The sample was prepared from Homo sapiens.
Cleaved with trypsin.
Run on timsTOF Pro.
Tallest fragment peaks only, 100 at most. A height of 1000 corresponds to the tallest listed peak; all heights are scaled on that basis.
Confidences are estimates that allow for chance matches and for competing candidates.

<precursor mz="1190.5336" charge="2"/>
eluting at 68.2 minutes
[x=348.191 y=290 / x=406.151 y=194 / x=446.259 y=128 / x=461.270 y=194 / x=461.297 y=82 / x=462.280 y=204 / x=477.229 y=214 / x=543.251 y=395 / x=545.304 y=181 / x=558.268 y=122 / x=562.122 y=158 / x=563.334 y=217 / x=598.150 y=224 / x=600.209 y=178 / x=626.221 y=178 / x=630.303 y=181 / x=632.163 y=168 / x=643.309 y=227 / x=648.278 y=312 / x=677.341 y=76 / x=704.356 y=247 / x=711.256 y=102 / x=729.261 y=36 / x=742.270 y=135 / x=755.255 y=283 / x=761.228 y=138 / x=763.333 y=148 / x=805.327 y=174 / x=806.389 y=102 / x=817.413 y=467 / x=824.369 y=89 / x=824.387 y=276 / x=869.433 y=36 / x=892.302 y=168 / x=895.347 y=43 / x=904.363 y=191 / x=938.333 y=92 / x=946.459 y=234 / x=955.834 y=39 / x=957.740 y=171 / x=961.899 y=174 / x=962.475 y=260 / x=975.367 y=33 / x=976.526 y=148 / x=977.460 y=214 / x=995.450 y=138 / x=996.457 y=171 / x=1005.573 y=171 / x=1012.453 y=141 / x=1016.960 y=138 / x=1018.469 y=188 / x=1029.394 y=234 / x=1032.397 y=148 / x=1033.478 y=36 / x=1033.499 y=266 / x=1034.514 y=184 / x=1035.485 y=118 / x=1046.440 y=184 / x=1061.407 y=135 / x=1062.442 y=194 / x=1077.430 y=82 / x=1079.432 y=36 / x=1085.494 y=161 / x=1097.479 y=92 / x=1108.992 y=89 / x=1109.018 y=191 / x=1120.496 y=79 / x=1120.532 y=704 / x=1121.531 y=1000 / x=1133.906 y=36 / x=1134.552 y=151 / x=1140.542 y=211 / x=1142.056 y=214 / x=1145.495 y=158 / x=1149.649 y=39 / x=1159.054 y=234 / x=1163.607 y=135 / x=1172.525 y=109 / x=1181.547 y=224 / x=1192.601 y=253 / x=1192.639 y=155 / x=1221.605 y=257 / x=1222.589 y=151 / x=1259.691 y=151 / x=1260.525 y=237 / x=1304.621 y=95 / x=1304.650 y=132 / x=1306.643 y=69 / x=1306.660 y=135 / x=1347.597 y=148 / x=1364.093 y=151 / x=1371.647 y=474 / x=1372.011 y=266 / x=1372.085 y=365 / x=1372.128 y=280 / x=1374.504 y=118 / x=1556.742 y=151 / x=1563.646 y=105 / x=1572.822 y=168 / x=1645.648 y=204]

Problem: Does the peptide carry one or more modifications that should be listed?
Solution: The answer is yes: oxidation on M7 and trioxidation on C8.

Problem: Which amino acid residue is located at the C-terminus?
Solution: K (lysine).

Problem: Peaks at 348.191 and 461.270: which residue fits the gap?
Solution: Gap: 113.079 | Match: leucine or isoleucine (L/I) | Residue mass: 113.084

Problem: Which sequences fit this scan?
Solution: YLALESM(+15.99)C(+47.98)TLASSEFSHEAVK 0.90

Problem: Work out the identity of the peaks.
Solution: 446.259: y4; 817.413: y7; 946.459: y8; 1033.499: y9; 1120.532: y10; 1304.650: y12; 1016.960: y18++; 1109.018: y20++; 348.191: b3; 461.270: b4; 677.341: b6; 824.387: b7; 975.367: b8; 1260.525: b11; 1347.597: b12; 1563.646: b14; 806.389: b7-H2O; 1181.547: precursor-H2O++